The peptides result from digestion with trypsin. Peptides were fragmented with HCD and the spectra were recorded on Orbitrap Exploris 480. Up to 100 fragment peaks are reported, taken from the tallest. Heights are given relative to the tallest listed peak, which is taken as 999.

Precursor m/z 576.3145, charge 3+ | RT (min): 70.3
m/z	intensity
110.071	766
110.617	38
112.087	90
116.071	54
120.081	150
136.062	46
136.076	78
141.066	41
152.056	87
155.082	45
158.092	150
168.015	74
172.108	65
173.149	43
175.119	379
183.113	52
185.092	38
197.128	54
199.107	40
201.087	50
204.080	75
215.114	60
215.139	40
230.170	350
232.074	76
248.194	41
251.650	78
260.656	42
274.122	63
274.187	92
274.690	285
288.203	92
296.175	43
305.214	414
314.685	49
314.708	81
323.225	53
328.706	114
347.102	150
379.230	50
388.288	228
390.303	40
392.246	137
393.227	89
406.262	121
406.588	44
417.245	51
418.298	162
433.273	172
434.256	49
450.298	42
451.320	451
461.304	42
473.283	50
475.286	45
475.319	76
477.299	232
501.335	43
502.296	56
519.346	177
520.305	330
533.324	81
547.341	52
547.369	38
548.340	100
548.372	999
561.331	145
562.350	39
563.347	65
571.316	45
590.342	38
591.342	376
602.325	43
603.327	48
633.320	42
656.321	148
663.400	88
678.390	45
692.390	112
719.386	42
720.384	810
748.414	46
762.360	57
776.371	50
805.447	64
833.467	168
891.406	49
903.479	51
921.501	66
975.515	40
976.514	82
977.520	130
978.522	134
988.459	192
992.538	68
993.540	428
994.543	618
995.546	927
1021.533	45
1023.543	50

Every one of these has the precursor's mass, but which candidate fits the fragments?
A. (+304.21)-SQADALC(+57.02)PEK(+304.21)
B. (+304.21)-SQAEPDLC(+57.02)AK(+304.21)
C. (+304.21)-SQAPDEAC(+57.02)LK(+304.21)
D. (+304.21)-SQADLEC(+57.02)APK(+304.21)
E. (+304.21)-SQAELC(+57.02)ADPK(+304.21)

Choice E, (+304.21)-SQAELC(+57.02)ADPK(+304.21).

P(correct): 99%
Assignments: 451.320 is y1; 548.372 is y2; 274.690 is y2^2; 663.400 is y3; 392.246 is b1; 520.305 is b2; 591.342 is b3; 720.384 is b4; 833.467 is b5; 502.296 is b2-18; 563.347 is a3; 692.390 is a4; 347.102 is internal C(+57.02)AD; 305.214 is whole tag
Another precursor seems to contribute: (+304.21)-ITHEK(+304.21)VPEESEELR [z=4] - 175.119 is y1; 288.203 is y2; 417.245 is y3; 519.346 is b2; 633.320 is y5; 762.360 is y6; 891.406 is y7; 988.459 is y8